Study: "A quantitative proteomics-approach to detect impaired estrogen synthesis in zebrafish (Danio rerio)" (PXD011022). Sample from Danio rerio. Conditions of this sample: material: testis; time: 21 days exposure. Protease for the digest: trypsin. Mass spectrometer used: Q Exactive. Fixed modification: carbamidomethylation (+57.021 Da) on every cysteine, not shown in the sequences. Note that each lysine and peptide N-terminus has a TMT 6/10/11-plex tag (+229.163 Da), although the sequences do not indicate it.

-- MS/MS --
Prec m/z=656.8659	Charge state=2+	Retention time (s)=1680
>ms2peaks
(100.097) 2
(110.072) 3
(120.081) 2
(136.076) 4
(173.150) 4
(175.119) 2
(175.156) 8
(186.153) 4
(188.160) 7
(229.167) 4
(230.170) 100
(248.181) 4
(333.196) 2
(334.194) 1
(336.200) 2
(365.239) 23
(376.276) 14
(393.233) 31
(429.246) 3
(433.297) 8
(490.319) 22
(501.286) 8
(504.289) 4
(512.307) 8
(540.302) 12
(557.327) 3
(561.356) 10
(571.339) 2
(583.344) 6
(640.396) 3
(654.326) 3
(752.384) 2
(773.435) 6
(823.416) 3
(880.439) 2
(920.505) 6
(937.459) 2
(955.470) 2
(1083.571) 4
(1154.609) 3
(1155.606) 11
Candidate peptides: {"YFDPAGGK": "99%"}
PTMs: only the fixed ones; Chemical formula: C56[13C]8H95N11[15N]2O16; Theoretical neutral mass: 1311.7229 Da; Precursor mass error: -4.3 ppm; Matched intensity: 73%; Bonds covered: 6 of 7; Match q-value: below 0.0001; Organism: Danio rerio; Neutral mass: 1311.717 Da; Order not shown by the fragments: D3-P4
What each peak is:
120.08,imm(F)
136.08,imm(Y)
230.17,cleaved tag
365.24,a1
376.28,y1
393.23,b1
433.30,y2
490.32,y3
512.31,a2
540.30,b2
561.36,y4
752.38,b4
773.44,y6
823.42,b5
880.44,b6
920.51,y7
937.46,b7